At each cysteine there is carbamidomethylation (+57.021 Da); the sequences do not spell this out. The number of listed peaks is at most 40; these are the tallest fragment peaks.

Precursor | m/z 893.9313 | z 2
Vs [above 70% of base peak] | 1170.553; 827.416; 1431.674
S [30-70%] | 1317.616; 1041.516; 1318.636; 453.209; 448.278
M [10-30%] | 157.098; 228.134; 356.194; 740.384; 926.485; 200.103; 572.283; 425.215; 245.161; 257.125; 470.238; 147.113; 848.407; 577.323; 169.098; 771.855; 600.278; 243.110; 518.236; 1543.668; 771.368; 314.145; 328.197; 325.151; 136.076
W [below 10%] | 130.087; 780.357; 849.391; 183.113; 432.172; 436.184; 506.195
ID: VGAQNFEDVSYESTLK 0.99
Mods: none; Chemical formula: C78H119N19O29; Calculated mass: 1785.8421 Da; Mass error: +3.3 ppm; Share of listed intensity explained: 78%; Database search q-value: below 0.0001; Observed mass: 1785.848 Da; Order not fixed by the main ion series: V1-G2, S13-L15
Assignments: 147.113 [y1+], 448.278 [y4+], 577.323 [y5+], 740.384 [y6+], 827.416 [y7+], 926.485 [y8+], 1041.516 [y9+], 1170.553 [y10+], 1317.616 [y11+], 1431.674 [y12+], 157.098 [b2+], 228.134 [b3+], 356.194 [b4+], 470.238 [b5+], 130.087 [y1-NH3+], 771.368 [y13-H2O++], 771.855 [y13-NH3++], 453.209 [b5-NH3+], 600.278 [b6-NH3+], 328.197 [a4+], 200.103 [internal-AQ], 243.110 [internal-QN], 257.125 [internal-GAQ], 314.145 [internal-AQN], 136.076 [imm(Y)]

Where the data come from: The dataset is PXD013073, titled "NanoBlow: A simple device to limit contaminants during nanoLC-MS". Sample source (organism): Mus musculus. The sample: material: brain tryptic digest; dose: 100 ng peptide injected. Enzymatic digestion was performed using trypsin. Peptides were fragmented with HCD and the spectra were recorded on Q Exactive.